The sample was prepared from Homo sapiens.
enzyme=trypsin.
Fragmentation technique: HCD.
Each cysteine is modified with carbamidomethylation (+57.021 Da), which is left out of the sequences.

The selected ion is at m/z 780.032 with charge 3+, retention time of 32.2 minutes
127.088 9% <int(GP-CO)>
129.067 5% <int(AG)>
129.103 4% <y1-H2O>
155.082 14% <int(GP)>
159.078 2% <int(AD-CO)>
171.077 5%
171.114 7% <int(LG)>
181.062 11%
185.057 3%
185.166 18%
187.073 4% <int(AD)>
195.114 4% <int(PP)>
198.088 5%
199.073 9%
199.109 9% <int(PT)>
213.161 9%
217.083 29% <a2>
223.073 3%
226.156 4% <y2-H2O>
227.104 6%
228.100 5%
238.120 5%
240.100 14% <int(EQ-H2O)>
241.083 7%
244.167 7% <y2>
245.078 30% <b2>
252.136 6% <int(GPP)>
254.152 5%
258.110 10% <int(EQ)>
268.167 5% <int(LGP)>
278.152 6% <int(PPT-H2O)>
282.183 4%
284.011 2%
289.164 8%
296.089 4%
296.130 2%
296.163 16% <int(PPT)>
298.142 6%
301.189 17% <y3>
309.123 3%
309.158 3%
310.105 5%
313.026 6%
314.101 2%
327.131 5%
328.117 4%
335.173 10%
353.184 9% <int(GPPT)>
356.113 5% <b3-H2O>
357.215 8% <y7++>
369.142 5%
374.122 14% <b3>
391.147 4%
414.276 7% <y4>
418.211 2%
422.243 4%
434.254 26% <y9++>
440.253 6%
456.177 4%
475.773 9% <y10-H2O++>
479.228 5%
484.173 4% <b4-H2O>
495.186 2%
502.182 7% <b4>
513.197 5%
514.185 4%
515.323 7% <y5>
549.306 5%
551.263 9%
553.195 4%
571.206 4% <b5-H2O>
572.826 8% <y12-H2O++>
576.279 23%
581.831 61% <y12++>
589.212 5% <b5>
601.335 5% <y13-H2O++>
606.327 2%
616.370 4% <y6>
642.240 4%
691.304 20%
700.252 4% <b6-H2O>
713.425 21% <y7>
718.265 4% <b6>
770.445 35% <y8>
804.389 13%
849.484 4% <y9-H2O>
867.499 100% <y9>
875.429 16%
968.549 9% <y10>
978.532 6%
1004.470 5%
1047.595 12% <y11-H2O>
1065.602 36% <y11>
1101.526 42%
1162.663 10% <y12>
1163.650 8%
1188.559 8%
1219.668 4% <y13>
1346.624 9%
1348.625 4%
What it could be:
#1 DEEQSEADAGSGPPTPGPTTLGPK: 0.99
Molecular formula: C97H152N26O41
Calculated mass: 2337.0608 Da
Explained intensity: 63%
Cleavages seen: 17 of 23
Protein: Helicase SRCAP (SRCAP, Q6ZRS2)
Protein's organism: Homo sapiens
Order taken from the database: D1-E2, A7-S11, P23-K24